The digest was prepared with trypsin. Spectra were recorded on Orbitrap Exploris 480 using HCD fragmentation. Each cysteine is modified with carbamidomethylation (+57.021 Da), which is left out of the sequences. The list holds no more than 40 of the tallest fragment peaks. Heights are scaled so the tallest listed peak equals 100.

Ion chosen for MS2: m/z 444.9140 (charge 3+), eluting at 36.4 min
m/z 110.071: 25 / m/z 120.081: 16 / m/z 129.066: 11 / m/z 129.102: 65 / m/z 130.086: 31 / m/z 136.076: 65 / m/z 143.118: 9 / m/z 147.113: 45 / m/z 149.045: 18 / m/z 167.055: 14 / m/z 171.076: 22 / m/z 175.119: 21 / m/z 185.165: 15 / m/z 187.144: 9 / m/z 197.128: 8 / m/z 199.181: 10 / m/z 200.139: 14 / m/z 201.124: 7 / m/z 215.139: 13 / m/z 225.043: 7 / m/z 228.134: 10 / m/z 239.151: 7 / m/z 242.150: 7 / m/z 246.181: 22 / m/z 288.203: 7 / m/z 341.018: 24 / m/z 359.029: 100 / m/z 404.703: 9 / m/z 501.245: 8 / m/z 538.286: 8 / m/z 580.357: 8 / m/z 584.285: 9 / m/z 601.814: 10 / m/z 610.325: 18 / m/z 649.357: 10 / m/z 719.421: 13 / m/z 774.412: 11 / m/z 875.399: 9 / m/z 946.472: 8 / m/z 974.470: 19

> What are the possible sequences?
1. IVRPNNTYEVK - confident, 99%

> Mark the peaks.
| m/z | ion |
|---|---|
| 129.102 | y1-H2O+ |
| 136.076 | immonium Y |
| 147.113 | y1+ |
| 130.086 | y1-NH3+ |
| 246.181 | y2+ |
| 610.325 | y10++ |
| 185.165 | a2+ |
| 601.814 | y10-NH3++ |
| 538.286 | y4+ |
| 580.357 | b5+ |

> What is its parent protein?
Calreticulin (CALR, P52193), residues 175 to 185.

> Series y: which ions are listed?
y1, y2, y4 and y10.

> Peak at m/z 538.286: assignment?
At m/z 538.286 the ion is y4+, which denotes the last 4 residues (YEVK), charge 1+.